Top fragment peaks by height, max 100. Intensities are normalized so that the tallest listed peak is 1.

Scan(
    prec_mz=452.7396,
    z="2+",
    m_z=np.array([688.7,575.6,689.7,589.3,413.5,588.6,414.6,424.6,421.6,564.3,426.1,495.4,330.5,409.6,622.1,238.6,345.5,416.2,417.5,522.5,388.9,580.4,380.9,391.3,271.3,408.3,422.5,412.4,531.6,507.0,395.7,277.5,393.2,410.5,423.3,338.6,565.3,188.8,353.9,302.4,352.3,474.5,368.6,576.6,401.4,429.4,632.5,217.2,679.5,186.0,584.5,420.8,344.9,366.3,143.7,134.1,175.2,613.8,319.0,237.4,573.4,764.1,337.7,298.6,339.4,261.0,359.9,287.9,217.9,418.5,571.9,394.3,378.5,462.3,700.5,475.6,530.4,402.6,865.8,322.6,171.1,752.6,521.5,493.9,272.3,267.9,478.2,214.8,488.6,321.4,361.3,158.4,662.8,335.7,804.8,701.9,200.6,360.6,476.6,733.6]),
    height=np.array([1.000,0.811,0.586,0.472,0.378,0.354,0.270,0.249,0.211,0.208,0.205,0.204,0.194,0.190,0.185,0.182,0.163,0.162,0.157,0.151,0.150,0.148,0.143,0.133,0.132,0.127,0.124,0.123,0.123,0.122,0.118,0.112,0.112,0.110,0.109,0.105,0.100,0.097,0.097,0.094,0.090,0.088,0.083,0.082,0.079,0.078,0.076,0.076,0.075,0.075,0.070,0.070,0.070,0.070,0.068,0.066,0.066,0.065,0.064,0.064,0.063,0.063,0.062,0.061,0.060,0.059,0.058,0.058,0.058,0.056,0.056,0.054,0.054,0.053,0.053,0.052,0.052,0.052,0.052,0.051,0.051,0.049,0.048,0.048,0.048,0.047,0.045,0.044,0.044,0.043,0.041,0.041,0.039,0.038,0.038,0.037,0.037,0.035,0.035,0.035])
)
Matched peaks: 474.5 y4+, 575.6 y5+, 688.7 y6+, 409.6 y7++, 217.2 b2+, 330.5 b3+, 488.6 b5+, 413.5 b4-H2O+, 302.4 y2+ or a3+, 576.6 y5+ M+1, 689.7 y6+ M+1
Leading candidate: SELTGDIK(+42.01)
Estimated confidence: 95%
Mods: acetylation on K8; Chemical formula: C38H65N9O16; Theoretical neutral mass: 903.4549 Da; Precursor mass error: +10.7 ppm; Share of listed intensity explained: 29%; Cleavages seen: 5 of 7; Neutral mass: 903.465 Da; Stretches of unproven order: D6-K8

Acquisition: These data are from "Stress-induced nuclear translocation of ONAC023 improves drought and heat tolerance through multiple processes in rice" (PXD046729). organism=Oryza sativa. The sample: strain: Zhonghua 11 (japonica); material: seedlings; extract: anti-FLAG immunoprecipitation, in-gel trypsin digest. What were the spectra measured on? LTQ Orbitrap Velos. Fragments were measured at unit resolution, so match them within 0.5 m/z.